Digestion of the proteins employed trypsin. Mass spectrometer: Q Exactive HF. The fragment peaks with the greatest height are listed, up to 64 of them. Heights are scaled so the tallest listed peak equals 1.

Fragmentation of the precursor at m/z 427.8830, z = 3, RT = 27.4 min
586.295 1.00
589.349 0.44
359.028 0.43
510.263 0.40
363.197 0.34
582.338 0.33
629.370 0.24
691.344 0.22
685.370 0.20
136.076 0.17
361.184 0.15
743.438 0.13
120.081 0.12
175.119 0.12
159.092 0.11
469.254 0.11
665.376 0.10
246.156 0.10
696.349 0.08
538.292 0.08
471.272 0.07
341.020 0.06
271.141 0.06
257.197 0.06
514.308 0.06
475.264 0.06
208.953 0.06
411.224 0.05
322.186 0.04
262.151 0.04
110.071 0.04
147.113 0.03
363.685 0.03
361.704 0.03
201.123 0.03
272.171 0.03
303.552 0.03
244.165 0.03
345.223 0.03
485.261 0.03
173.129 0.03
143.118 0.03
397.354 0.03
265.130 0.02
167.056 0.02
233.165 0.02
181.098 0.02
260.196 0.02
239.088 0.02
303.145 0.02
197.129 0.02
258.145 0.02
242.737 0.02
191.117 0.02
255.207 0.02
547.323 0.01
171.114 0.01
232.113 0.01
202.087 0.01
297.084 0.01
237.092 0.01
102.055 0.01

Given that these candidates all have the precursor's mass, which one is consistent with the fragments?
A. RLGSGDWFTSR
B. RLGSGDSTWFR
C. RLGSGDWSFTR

Choice A, RLGSGDWFTSR. Matched b and y ions stand at 7 for A, 5 for B and 5 for C.

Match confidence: 0.99
Peaks accounted for:
- y1 +R, 175.119
- y2 +S, 262.151
- y3 +T, 363.197
- y4 +F, 510.263
- y5 +W, 696.349
- b5, 471.272
- b6 +D, 586.295
- internal-LGS, 258.145
- immonium F, 120.081
- immonium W, 159.092